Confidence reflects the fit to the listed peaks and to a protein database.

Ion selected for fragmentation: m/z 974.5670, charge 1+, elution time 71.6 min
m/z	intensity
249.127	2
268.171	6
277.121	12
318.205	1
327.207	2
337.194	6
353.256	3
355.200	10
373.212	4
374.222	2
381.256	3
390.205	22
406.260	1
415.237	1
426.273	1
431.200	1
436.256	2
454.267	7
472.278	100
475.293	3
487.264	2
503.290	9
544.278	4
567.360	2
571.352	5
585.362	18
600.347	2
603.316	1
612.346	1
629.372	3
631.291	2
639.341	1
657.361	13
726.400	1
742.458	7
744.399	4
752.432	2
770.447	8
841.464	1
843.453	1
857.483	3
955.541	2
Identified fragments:
472.278 y_5
390.205 b_3
585.362 y_6
657.361 b_6
277.121 b_2
355.200 PGLS internal
503.290 b_4
770.447 b_7
454.267 y_5-H2O
742.458 a_7
268.171 LPG internal
857.483 b_8
629.372 a_6
381.256 ILPG internal
475.293 a_4
752.432 b_7-H2O
600.347 b_5
249.127 a_2
567.360 y_6-H2O
318.205 y_3
639.341 b_6-H2O
Suggested sequence: FEILPGLSV
Conf.: very strong, 99%
Modifications: none
Elemental formula: C47H75N9O13
Intensity explained: 83%
Bond coverage: 7 of 8
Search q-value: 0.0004
From protein: NADH dehydrogenase [ubiquinone] 1 alpha subcomplex subunit 1 (NDUFA1, O15239)
Taxon: Homo sapiens
Neutral mass: 973.560 Da

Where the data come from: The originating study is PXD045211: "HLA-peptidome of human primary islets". The sample was obtained from Homo sapiens. Conditions of this sample: material: pancreatic islets; clinical group: non-diabetic donor; treatment: none (untreated); extract: HLA class I-bound peptides (W6/32 immunoprecipitation). No protease digestion was performed before the peptides were measured. The instrument was timsTOF SCP.